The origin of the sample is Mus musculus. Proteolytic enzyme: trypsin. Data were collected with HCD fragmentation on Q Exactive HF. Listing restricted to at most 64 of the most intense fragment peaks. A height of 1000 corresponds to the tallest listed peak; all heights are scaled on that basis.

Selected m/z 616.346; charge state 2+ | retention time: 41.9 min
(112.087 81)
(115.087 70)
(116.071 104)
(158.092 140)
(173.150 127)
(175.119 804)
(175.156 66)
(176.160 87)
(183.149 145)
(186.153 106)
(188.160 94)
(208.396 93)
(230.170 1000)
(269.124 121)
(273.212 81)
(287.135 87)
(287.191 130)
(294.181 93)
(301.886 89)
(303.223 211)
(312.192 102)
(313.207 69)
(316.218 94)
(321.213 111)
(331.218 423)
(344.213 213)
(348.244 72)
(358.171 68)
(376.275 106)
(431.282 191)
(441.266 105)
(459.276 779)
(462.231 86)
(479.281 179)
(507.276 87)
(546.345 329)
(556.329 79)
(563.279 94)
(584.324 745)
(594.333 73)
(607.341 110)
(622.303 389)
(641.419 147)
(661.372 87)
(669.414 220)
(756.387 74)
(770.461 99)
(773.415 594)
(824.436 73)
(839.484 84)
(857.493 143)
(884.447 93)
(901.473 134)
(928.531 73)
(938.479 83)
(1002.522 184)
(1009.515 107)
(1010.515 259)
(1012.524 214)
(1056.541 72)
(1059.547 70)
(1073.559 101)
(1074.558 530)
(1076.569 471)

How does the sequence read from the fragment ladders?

Precursor m/z 616.346 at 2+ works out to 1230.677 Da neutral mass.

y series, C-terminal end first, starting from the mass of water plus a proton (19.018):
y1 175.119: +156.101 = R
y 462.231: +287.112 = maybe T + W; order not shown
y 563.279: +101.048 = T
y 773.415: +210.136 = maybe L/I + P; order not shown
y 901.473: +128.058 = Q
MH+ - last y ion: 330.21 = T with the terminal +229.16

Take a proton (1.007) as the start and read the b series from the N-terminus:
b1 331.218: +330.211 = T with the terminal +229.16
b2 459.276: +128.058 = Q
b3 556.329: +97.053 = P
b4 669.414: +113.085 = L/I
b5 770.461: +101.047 = T
b6 857.493: +87.032 = S
b7 928.531: +71.038 = A
Gap from the last b ion to MH+ - H2O: 285.14 = maybe E + R, or V + W; order not shown

b 928.531 plus y 175.119 differs from the neutral mass plus two protons by 129.04 = E

Answer: the peptide is (tmt)-TQPITSAER, with calculated mass 1230.677 Da. Telling L from I takes more than these masses.

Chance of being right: 99%
Annotation: whole tag at 230.170 | y1 at 175.119 | b2 at 459.276 | y7 at 773.415 | b1 at 331.218 | b4 at 669.414 | a1 at 303.223 | a2 at 431.282 | a4 at 641.419 | b6 at 857.493 | y1-NH3 at 158.092 | y8 at 901.473 | precursor-H2O^2 at 607.341 | b2-H2O at 441.266 | internal PIT at 312.192 | b5 at 770.461 | y5 at 563.279 | internal PIT-H2O at 294.181 | y8-NH3 at 884.447 | y2-NH3 at 287.135 | y4 at 462.231 | b6-H2O at 839.484 | imm. R-NH3 at 112.087 | b3 at 556.329 | y7-NH3 at 756.387 | b7 at 928.531 | y3-NH3 at 358.171